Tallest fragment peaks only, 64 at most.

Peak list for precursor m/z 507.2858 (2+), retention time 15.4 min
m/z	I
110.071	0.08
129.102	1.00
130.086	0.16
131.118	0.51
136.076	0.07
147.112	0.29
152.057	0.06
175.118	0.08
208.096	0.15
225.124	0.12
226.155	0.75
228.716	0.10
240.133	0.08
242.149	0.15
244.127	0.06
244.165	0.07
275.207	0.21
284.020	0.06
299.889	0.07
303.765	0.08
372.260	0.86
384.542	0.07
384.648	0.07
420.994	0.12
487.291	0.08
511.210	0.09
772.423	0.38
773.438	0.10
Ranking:
1) LQGVEDPKK 0.99
Calculated monoisotopic mass: 1012.5553 Da; Bond coverage: 5 of 8; Protein match: Dynein light intermediate chain (Dlic, Q9VZ20); Protein's organism: Drosophila melanogaster; Stretches of unproven order: L1-Q2, G3-E5
Annotation:
mz,ion
129.102,y1-H2O
130.086,y1-NH3
147.112,y1
225.124,b2-NH3
242.149,b2
275.207,y2
372.260,y3
487.291,y4
772.423,y7

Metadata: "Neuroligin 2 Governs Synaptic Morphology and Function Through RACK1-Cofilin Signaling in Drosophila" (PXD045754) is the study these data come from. Sample organism: Drosophila melanogaster. Experimental condition: extract: affinity pull-down. Peptides were generated by digestion with trypsin. The mass spectrometer used was Q Exactive, with HCD as the fragmentation method.